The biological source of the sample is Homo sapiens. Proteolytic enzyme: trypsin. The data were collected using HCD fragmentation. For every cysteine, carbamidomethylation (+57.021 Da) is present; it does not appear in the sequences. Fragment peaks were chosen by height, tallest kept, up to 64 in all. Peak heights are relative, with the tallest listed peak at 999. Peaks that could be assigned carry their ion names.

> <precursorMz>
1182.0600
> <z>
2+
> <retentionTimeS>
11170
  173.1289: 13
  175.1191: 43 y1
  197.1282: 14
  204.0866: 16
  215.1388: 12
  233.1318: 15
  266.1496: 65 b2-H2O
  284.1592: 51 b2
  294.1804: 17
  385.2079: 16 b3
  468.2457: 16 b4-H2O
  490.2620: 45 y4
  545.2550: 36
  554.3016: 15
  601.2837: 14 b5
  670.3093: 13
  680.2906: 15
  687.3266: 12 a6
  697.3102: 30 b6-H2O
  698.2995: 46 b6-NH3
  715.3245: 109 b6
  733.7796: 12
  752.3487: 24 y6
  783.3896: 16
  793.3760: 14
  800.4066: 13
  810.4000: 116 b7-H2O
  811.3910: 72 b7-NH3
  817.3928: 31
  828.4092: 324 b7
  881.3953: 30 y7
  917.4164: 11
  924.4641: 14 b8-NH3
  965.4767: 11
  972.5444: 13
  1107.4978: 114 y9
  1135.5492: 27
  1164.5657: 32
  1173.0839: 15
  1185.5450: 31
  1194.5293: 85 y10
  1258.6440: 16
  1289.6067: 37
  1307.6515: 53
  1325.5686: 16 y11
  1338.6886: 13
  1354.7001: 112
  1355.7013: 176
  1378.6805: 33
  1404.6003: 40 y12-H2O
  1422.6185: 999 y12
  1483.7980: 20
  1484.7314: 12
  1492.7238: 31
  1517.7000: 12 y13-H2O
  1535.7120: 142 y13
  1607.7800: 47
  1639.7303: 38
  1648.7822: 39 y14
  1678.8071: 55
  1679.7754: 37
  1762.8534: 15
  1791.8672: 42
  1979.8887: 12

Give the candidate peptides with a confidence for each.
(ac)-LQTTDNLLPMSPEEFDEVSR
Certainty: very high